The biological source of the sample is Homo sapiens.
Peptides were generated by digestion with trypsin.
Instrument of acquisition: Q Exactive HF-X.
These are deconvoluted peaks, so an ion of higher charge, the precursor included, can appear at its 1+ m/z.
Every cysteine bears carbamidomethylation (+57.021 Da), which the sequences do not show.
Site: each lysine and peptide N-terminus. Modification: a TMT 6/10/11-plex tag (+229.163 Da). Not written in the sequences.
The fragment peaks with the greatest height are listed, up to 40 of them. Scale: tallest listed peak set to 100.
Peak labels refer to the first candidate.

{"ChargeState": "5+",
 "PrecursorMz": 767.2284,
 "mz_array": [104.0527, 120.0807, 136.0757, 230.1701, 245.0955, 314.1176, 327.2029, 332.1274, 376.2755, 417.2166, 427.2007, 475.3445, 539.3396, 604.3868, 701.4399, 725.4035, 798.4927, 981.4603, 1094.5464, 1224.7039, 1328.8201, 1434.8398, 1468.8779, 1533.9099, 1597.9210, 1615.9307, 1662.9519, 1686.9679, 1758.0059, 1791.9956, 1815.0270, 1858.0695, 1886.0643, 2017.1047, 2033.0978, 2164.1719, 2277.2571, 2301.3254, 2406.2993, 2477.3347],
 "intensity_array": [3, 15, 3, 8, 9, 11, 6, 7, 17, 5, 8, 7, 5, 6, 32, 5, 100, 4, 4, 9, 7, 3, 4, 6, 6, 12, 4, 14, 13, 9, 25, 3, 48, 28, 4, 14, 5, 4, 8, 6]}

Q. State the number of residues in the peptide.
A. Residues: 30.

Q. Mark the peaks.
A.
| m/z | ion |
|---|---|
| 104.05 | imm M |
| 120.08 | imm F |
| 230.17 | whole tag |
| 245.10 | PM[Oxidation] internal |
| 314.12 | PM[Oxidation]S-H2O internal |
| 332.13 | PM[Oxidation]S internal |
| 376.28 | y1 |
| 475.34 | y2 |
| 604.39 | y3 |
| 701.44 | y4 |
| 798.49 | y5 |
| 1328.82 | b8 |
| 1468.88 | b10-H2O |
| 1597.92 | b11-H2O |
| 1615.93 | b11 |
| 1686.97 | b12 |
| 1758.01 | b13 |
| 1815.03 | b14 |
| 1858.07 | a15 |
| 1886.06 | b15 |
| 2017.10 | b16 |
| 2164.17 | b17 |
| 2277.26 | b18 |
| 2406.30 | b19 |
| 2477.33 | b20 |

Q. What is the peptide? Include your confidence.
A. AVLTIDEKGTEAAGAMFLEAIPM[Oxidation]SIPPEVK (confident, 99%)